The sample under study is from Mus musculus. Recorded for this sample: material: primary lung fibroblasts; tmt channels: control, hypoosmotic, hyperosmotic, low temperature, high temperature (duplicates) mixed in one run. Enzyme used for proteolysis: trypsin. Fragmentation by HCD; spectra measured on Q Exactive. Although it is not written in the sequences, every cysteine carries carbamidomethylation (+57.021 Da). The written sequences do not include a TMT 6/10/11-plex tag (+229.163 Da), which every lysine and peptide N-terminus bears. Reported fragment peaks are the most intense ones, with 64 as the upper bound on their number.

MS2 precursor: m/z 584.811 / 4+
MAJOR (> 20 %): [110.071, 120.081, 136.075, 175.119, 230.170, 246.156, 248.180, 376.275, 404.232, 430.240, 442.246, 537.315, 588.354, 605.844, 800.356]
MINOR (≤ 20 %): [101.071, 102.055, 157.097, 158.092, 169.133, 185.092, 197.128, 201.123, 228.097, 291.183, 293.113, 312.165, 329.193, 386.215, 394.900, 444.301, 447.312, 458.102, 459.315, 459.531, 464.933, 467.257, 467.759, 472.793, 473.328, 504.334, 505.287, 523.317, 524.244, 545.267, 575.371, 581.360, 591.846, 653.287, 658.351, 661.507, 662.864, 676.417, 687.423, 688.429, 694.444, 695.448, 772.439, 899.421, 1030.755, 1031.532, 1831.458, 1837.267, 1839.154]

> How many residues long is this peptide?
It contains 15 residues.

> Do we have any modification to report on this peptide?
No, there is none to report.

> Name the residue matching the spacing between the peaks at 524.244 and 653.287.
A difference of 129.043 is observed; it matches glutamate (E), residue mass 129.043.

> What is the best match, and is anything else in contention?
1. VKEEEHNLVFEYDAR	99%

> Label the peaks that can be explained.
| m/z | ion |
|---|---|
| 175.119 | y1+ |
| 246.156 | y2+ |
| 524.244 | y4+ |
| 653.287 | y5+ |
| 800.356 | y6+ |
| 899.421 | y7+ |
| 472.793 | b4++ |
| 537.315 | b5++ |
| 605.844 | b6++ |
| 404.232 | b6+++ |
| 662.864 | b7++ |
| 442.246 | b7+++ |
| 158.092 | y1-NH3+ |
| 293.113 | EY internal |
| 102.055 | imm. E |
| 110.071 | imm. H |
| 120.081 | imm. F |
| 136.075 | imm. Y |
| 230.170 | intact tag |